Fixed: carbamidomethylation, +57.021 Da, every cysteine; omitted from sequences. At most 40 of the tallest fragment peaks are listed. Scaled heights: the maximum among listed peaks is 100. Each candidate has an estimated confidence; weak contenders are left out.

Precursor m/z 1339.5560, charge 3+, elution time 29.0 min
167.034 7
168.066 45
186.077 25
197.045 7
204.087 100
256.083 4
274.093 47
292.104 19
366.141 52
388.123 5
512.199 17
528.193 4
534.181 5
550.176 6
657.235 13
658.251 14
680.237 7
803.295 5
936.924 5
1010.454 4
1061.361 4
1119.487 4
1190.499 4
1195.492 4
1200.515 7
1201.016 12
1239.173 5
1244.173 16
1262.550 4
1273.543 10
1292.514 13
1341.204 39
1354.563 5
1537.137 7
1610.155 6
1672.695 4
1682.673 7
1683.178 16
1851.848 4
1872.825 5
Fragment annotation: no assignments
Candidates, best first: none found
Neutral mass: 4015.646 Da

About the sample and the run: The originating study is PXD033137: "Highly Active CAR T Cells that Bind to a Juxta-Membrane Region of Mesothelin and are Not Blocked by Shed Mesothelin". The material is from Homo sapiens. The proteins had been digested by trypsin. Measurements were performed with Orbitrap Fusion as the instrument.